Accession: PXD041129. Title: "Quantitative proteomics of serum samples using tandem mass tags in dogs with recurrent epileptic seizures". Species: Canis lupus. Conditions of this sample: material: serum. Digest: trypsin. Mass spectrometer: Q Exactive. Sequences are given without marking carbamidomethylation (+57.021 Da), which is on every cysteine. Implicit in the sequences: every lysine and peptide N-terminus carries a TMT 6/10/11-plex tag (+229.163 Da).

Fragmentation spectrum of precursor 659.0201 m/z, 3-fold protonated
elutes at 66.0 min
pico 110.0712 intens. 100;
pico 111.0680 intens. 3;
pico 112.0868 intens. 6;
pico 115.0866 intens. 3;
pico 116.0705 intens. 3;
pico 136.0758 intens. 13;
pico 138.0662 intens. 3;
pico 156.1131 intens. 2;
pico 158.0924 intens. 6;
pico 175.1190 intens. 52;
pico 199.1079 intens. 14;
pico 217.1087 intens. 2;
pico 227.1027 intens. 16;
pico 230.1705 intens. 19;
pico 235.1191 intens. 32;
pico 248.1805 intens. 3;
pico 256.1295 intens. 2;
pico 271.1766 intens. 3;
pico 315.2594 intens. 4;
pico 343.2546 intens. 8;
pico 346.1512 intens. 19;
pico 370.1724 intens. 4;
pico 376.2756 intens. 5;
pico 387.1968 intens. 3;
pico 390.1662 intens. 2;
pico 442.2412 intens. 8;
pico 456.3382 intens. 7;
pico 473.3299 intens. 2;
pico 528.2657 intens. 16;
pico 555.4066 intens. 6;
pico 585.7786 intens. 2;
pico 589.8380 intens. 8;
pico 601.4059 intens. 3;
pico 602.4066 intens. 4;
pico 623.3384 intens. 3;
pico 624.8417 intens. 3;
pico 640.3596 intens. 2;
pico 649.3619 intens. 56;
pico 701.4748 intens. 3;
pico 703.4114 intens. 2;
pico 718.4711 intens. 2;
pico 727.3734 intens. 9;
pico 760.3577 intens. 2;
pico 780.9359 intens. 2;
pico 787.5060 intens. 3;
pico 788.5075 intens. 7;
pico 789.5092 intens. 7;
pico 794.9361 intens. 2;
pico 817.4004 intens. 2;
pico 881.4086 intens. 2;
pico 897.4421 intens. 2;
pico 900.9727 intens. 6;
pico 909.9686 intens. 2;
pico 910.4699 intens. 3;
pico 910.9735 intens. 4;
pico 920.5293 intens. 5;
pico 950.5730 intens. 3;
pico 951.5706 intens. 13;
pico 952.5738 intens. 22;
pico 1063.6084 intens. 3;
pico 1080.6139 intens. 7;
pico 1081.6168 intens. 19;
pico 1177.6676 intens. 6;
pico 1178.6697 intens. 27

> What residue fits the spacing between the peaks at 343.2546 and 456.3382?
Gap 113.0836: leucine or isoleucine (L/I), residue mass 113.0841.

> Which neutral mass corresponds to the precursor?
Computed: 1974.038 Da. Method: (m/z − 1.00728) × 3.

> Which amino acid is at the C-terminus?
The residue is arginine (R).

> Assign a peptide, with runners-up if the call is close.
LLVYSDGDRPSGVPDR, probability 99%

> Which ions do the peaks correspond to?
175.12 is y(1) +R, 387.20 is y(3) +PD, 727.37 is y(7), 442.24 is y(8)++ +R, 528.27 is y(10)++ +GD, 585.78 is y(11)++ +D, 760.36 is y(14)++ +VYS, 343.25 is b(1) +L, 456.34 is b(2) +L, 555.41 is b(3) +V, 718.47 is b(4) +Y, 920.53 is b(6) +SD, 624.84 is b(9)++ +GDR, 794.94 is b(13)++, 900.97 is b(15)++ +PD, 158.09 is y(1)-NH3, 370.17 is y(3)-NH3, 315.26 is a(1), 112.09 is immonium R-NH3, 136.08 is immonium Y, 230.17 is tag ion

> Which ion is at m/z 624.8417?
m/z 624.8417 is due to b(9)++, that is, the first 9 residues (LLVYSDGDR), charge 2+.

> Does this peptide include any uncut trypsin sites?
There are none.

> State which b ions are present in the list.
b1, b2, b3, b4, b6, b9, b13 and b15.

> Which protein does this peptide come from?
Ig-like domain-containing protein (A0A8C0P0P9), residues 101 to 116; the same sequence is also encoded elsewhere (other genes: 5).